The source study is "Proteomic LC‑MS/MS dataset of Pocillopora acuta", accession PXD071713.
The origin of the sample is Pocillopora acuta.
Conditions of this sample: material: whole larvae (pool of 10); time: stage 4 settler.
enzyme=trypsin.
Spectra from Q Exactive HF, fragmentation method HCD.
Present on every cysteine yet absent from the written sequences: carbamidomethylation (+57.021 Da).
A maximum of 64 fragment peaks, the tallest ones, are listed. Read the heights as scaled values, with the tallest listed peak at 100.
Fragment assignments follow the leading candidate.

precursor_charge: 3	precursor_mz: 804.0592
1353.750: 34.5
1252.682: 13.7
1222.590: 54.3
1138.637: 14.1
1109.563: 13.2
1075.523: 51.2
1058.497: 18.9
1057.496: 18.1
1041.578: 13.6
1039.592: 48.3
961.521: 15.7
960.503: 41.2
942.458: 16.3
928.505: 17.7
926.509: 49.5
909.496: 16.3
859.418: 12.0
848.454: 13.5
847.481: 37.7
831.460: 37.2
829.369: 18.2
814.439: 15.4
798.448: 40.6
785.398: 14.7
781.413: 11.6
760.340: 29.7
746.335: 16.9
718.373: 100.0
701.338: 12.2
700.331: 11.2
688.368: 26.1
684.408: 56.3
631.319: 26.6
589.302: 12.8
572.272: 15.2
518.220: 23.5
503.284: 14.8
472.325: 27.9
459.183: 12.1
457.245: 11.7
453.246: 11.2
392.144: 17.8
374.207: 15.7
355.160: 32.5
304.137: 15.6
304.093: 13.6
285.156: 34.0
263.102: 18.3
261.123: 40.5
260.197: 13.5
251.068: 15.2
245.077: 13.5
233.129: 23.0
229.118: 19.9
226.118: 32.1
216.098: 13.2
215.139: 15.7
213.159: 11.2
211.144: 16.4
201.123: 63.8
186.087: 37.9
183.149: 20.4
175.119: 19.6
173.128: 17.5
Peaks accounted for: 260.197: y2 | 503.284: y4 | 718.373: y6 | 831.460: y7 | 960.503: y8 | 1075.523: y9 | 1222.590: y10 | 229.118: b2 | 746.335: b6 | 859.418: b7 | 701.338: y6-NH3 | 814.439: y7-NH3 | 1058.497: y9-NH3 | 1057.496: b9-H2O | 201.123: a2 | 355.160: int. PQE | 392.144: int. FDE | 459.183: int. SQNE | 518.220: int. PQEY
Top hit: DLPQEYLESIFDEISQNEIK
Est. probability: 99%
Molecular formula: C107H164N24O39
Calculated monoisotopic mass: 2409.1588 Da
Intensity explained: 37%
Bonds covered: 10 of 19
Order not shown by the fragments: D1-L2, P3-Y6, E8-I10, S15-Q16, N17-E18, I19-K20